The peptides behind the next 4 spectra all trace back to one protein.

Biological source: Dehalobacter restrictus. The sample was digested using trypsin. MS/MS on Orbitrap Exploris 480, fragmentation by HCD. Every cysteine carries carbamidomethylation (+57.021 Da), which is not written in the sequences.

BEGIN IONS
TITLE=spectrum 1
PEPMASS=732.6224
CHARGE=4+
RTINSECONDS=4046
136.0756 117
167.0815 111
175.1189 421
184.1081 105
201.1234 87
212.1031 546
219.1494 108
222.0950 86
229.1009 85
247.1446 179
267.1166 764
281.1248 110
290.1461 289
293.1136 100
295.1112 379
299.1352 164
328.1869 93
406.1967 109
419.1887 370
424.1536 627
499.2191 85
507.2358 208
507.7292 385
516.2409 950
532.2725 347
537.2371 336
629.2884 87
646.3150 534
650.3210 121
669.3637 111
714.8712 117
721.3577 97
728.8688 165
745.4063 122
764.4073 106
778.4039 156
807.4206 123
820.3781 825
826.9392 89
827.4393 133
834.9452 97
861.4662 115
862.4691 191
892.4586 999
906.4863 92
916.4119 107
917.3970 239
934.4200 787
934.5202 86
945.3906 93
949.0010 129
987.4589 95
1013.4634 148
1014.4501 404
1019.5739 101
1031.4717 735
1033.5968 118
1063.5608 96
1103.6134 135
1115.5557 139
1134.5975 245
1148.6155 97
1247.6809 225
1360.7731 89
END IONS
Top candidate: MYELLAEHKPMIVLDIPNSSNLEDR
Conf.: almost certain
Peaks accounted for: 136.0756 [imm(Y)], 175.1189 [y1], 184.1081 [int(PN-CO)], 212.1031 [int(PN)], 229.1009 [int(PM)], 267.1166 [a2], 281.1248 [int(PNS-H2O)], 290.1461 [y2], 293.1136 [int(YE)], 295.1112 [b2], 299.1352 [int(PNS)], 328.1869 [int(VLD)], 406.1967 [int(YEL)], 419.1887 [y3], 424.1536 [b3], 507.2358 [y9-H2O++], 507.7292 [y9-NH3++], 516.2409 [y9++], 532.2725 [y4], 537.2371 [b4], 629.2884 [y5-NH3], 646.3150 [y5], 650.3210 [b5], 669.3637 [int(PMIVLD)], 721.3577 [b6], 728.8688 [b12++], 778.4039 [b13++], 820.3781 [y7], 834.9452 [b14++], 892.4586 [b15++], 916.4119 [y8-H2O], 917.3970 [y8-NH3], 934.4200 [y8], 949.0010 [b16++], 987.4589 [b8], 1013.4634 [y9-H2O], 1014.4501 [y9-NH3], 1031.4717 [y9], 1115.5557 [b9]

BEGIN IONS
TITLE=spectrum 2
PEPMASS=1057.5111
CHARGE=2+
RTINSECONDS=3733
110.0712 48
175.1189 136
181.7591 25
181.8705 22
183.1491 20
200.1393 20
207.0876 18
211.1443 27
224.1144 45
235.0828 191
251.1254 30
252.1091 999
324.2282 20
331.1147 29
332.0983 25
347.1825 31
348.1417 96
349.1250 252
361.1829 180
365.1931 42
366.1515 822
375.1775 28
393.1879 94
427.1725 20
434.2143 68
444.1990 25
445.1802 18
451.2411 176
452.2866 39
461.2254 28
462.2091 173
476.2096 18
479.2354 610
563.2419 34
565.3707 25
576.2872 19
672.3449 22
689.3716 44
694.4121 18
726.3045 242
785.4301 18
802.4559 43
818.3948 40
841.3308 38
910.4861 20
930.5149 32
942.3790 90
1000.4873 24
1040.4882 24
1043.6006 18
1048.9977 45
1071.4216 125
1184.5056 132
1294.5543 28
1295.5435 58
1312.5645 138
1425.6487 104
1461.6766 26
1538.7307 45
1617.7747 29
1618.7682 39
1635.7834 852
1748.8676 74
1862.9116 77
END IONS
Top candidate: NHNIPLLQIETDYSDADR
Conf.: almost certain
Peaks accounted for: 110.0712 [imm(H)], 175.1189 [y1], 183.1491 [int(IP-CO)], 211.1443 [int(IP)], 224.1144 [a2], 235.0828 [b2-NH3], 252.1091 [b2], 324.2282 [int(IPL)], 348.1417 [b3-H2O], 349.1250 [b3-NH3], 361.1829 [y3], 365.1931 [int(HNI)], 366.1515 [b3], 451.2411 [a4], 452.2866 [int(PLLQ)], 461.2254 [b4-H2O], 462.2091 [b4-NH3], 476.2096 [y4], 479.2354 [b4], 563.2419 [y5], 565.3707 [int(PLLQI)], 576.2872 [b5], 672.3449 [b6-NH3], 689.3716 [b6], 694.4121 [int(PLLQIE)], 726.3045 [y6], 785.4301 [b7-NH3], 802.4559 [b7], 818.3948 [y14++], 841.3308 [y7], 930.5149 [b8], 942.3790 [y8], 1000.4873 [y17++], 1043.6006 [b9], 1048.9977 [precursor-NH3++], 1071.4216 [y9], 1184.5056 [y10], 1294.5543 [y11-H2O], 1295.5435 [y11-NH3], 1312.5645 [y11], 1425.6487 [y12], 1538.7307 [y13], 1617.7747 [y14-H2O], 1618.7682 [y14-NH3], 1635.7834 [y14], 1748.8676 [y15], 1862.9116 [y16]

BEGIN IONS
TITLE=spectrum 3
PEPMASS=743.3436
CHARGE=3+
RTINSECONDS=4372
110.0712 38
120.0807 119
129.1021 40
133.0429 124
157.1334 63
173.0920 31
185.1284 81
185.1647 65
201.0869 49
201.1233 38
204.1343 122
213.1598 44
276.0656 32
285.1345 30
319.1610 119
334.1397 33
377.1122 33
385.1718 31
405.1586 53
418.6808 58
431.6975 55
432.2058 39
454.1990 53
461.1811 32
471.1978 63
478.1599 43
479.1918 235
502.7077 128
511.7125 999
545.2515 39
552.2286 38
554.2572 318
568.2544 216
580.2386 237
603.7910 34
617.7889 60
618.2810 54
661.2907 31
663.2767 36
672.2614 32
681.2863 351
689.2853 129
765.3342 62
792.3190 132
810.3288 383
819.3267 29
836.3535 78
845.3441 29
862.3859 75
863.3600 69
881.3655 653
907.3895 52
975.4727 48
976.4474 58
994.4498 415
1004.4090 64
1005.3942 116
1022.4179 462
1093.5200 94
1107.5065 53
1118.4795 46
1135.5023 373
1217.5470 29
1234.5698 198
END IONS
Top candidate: CPFFHFADIVLAETTCDGK
Conf.: almost certain
Peaks accounted for: 110.0712 [imm(H)], 120.0807 [imm(F)], 129.1021 [y1-H2O], 133.0429 [a1], 157.1334 [int(LA-CO)], 173.0920 [int(AE-CO)], 185.1284 [int(LA)], 185.1647 [int(IV-CO)], 201.0869 [int(AE)], 204.1343 [y2], 213.1598 [int(IV)], 276.0656 [int(CD)], 285.1345 [int(FH)], 319.1610 [y3], 334.1397 [int(FAD)], 377.1122 [int(TCD)], 405.1586 [b3], 418.6808 [b6++], 432.2058 [int(FFH)], 454.1990 [b7++], 461.1811 [y4-H2O], 471.1978 [int(HFAD)], 478.1599 [int(TTCD)], 479.1918 [y4], 502.7077 [b8-H2O++], 511.7125 [b8++], 552.2286 [b4], 568.2544 [b9++], 580.2386 [y5], 617.7889 [b10++], 661.2907 [a5], 663.2767 [y6-H2O], 681.2863 [y6], 689.2853 [b5], 792.3190 [y7-H2O], 810.3288 [y7], 836.3535 [b6], 863.3600 [y8-H2O], 881.3655 [y8], 907.3895 [b7], 976.4474 [y9-H2O], 994.4498 [y9], 1004.4090 [b8-H2O], 1022.4179 [b8], 1093.5200 [y10], 1107.5065 [a9], 1135.5023 [b9], 1234.5698 [b10]

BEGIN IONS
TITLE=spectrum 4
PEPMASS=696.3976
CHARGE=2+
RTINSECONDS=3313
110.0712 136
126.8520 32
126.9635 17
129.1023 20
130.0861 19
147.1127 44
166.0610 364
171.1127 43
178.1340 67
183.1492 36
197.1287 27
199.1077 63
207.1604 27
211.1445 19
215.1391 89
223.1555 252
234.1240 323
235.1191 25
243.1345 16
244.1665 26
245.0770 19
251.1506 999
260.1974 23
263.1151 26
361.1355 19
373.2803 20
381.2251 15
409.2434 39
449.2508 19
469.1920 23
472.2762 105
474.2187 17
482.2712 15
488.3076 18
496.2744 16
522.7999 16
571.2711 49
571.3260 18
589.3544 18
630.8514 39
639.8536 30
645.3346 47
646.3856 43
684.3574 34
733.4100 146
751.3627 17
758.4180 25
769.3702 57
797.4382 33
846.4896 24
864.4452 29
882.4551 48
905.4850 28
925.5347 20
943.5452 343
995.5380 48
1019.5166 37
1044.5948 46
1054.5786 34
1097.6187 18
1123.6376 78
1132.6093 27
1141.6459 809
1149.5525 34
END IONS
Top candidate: LHPTPISGTDLLK
Conf.: almost certain
Peaks accounted for: 110.0712 [imm(H)], 129.1023 [y1-H2O], 130.0861 [y1-NH3], 147.1127 [y1], 171.1127 [int(PT-CO)], 183.1492 [int(PI-CO)], 199.1077 [int(PT)], 211.1445 [int(PI)], 223.1555 [a2], 235.1191 [int(HP)], 251.1506 [b2], 260.1974 [y2], 361.1355 [int(SGTD)], 373.2803 [y3], 409.2434 [int(PTPI)], 449.2508 [b4], 472.2762 [y9++], 488.3076 [y4], 496.2744 [int(PTPIS)], 522.7999 [y10++], 571.2711 [int(PISGTD)], 571.3260 [y11++], 589.3544 [y5], 630.8514 [y12-H2O++], 639.8536 [y12++], 733.4100 [y7], 846.4896 [y8], 925.5347 [y9-H2O], 943.5452 [y9], 1019.5166 [b10], 1044.5948 [y10], 1123.6376 [y11-H2O], 1132.6093 [b11], 1141.6459 [y11]

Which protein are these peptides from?
2-hydroxyacyl-CoA dehydratase (GQ588_12615, A0A857DJ96).

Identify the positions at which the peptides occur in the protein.
CPFFHFADIVLAETTCDGK (88-106), MYELLAEHKPMIVLDIPNSSNLEDR (109-133), LHPTPISGTDLLK (184-196), NHNIPLLQIETDYSDADR (349-366).

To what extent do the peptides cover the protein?
A total of 75 of 380 residues (20%).